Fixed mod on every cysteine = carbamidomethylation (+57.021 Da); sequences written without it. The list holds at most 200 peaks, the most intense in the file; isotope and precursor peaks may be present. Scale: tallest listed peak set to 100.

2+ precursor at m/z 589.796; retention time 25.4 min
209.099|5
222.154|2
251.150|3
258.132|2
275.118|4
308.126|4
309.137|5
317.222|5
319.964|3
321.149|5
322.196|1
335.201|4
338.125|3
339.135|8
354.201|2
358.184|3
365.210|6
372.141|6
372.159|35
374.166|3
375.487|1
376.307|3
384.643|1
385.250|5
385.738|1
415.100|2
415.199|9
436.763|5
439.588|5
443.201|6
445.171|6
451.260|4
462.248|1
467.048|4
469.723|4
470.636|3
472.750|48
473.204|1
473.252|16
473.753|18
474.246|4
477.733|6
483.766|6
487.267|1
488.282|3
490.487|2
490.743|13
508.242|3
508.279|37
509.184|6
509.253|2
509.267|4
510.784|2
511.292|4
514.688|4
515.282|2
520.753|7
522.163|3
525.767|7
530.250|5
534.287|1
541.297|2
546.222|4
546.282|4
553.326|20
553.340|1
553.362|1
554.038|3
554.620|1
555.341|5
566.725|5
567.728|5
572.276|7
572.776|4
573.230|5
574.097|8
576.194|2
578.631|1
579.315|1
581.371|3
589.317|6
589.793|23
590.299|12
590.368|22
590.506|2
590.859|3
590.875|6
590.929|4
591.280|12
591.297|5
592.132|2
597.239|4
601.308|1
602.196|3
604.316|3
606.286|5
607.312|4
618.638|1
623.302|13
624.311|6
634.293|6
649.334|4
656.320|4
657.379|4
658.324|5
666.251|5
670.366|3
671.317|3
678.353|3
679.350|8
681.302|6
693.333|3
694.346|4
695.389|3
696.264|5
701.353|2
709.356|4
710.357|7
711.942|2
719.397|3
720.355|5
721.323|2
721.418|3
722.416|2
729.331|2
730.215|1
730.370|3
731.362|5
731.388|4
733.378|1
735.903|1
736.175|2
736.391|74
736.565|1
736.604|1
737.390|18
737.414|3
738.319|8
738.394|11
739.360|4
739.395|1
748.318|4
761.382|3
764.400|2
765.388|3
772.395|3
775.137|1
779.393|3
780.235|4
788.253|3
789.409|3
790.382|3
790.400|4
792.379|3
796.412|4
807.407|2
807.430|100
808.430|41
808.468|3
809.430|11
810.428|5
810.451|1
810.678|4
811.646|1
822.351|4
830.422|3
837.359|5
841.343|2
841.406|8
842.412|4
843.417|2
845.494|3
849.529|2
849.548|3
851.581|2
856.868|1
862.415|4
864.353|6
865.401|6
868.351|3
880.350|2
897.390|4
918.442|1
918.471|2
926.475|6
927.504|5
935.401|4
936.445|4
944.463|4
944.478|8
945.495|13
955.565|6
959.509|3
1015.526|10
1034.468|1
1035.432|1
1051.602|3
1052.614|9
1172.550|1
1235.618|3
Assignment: YAHALDGLYR (firm, 99%)
Mods: none | Formula: C54H79N15O15 | Calculated mass: 1177.5880 Da | Bonds covered: 8 of 9 | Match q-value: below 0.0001 | Observed mass: 1177.577 Da | Specificity: one end was not made by the enzyme | Order not fixed by the main ion series: Y9-R10
Fragment annotation: 451.260 -> y3, 508.279 -> y4, 623.302 -> y5, 736.391 -> y6, 807.430 -> y7, 944.478 -> y8, 472.750 -> y8++, 1015.526 -> y9, 372.159 -> b3, 443.201 -> b4, 671.317 -> b6, 841.406 -> b8, 321.149 -> y2-NH3, 606.286 -> y5-NH3, 789.409 -> y7-H2O, 790.400 -> y7-NH3, 926.475 -> y8-H2O, 589.793 -> precursor++, 209.099 -> internal AH, 473.252 -> y8++ isotope, 473.753 -> y8++ 2nd isotope, 590.299 -> precursor++ isotope, 624.311 -> y5 isotope, 737.390 -> y6 isotope, 738.394 -> y6 2nd isotope, 739.395 -> y6 3rd isotope, 808.430 -> y7 isotope, 809.430 -> y7 2nd isotope, 810.428 -> y7 3rd isotope, 842.412 -> b8 isotope, 843.417 -> b8 2nd isotope

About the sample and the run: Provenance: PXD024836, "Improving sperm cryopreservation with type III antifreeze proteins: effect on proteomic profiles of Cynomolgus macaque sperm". The sample was digested using trypsin. MS used: timsTOF Pro.